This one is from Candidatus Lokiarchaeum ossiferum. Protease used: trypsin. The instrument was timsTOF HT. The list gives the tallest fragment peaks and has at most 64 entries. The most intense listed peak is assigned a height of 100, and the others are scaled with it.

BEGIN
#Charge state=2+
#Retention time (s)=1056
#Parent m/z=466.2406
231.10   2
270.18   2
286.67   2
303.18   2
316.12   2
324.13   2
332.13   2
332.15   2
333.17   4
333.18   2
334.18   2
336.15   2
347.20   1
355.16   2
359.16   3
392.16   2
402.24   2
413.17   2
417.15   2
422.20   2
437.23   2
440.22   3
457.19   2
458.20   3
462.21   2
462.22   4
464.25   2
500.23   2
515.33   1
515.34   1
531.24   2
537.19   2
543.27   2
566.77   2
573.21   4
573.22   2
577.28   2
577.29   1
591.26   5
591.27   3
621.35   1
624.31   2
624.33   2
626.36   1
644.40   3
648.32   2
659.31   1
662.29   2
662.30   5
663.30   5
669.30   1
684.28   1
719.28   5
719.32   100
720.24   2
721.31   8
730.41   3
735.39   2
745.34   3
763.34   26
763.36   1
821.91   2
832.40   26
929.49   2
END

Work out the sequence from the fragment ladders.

Neutral mass 930.467 Da (precursor m/z 466.2406, 2+).

In the y series, reading runs from the C-terminus and begins at water plus a proton (19.018):
y(n) 333.17: +314.15 = possibly Q + W
y(n) 462.22: +129.05 = E
y(n) 591.26: +129.04 = E
y(n) 662.30: +71.04 = A
y(n) 719.32: +57.02 = G
y(n) 832.40: +113.08 = L/I
Remaining mass between the last y ion and MH+: 99.07 = V

Putting the steps together: VLGAEE[314.15 Da]. This is not a full sequence. L is written for L/I.

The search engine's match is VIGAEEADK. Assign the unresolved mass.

314.15 = ADK (calculated 314.159)
The whole peptide comes to 930.466 Da, against 930.467 measured.

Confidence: 0.99
Annotated peaks:
270.18,b3
333.17,y3
462.22,y4
591.26,y5
662.30,y6
719.32,y7
832.40,y8